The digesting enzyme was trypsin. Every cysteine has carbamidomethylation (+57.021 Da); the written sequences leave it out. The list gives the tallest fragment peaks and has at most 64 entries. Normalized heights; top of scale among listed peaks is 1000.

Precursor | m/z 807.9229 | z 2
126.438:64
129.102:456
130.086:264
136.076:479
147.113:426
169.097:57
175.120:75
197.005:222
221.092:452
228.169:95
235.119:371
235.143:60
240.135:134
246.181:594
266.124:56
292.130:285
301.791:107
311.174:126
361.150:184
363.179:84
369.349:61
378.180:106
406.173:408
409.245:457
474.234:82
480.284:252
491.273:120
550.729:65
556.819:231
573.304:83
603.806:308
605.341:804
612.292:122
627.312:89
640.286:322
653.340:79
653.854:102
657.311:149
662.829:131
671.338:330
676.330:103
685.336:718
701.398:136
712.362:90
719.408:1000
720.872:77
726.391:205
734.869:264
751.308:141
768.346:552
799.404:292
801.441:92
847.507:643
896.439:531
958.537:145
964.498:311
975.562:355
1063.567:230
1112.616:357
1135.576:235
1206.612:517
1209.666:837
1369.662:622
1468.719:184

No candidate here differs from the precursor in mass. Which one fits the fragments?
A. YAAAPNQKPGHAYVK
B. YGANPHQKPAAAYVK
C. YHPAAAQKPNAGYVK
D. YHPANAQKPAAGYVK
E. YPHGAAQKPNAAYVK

B: YGANPHQKPAAAYVK. Matched b and y fragment ions: 13 for A, 25 for B, 11 for C, 10 for D and 13 for E.

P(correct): 99%
Interpreted peaks:
147.113  y1
246.181  y2
409.245  y3
480.284  y4
719.408  y7
847.507  y8
975.562  y9
1112.616  y10
556.819  y10²⁺
1209.666  y11
605.341  y11²⁺
726.391  y14²⁺
221.092  b2
292.130  b3
406.173  b4
640.286  b6
768.346  b7
896.439  b8
1135.576  b11
1206.612  b12
603.806  b12²⁺
1369.662  b13
685.336  b13²⁺
1468.719  b14
734.869  b14²⁺
129.102  y1-H2O
130.086  y1-NH3
228.169  y2-H2O
958.537  y9-NH3
653.854  y12-NH3²⁺
751.308  b7-NH3
676.330  b13-H2O²⁺
378.180  a4
612.292  a6
799.404  precursor-NH3²⁺
169.097  int(PA)
235.119  int(PH)
240.135  int(PAA)
266.124  int(HQ)
311.174  int(PAAA)
363.179  int(PHQ)
474.234  int(PAAAY)
491.273  int(PHQK)
573.304  int(PAAAYV)
136.076  imm. Y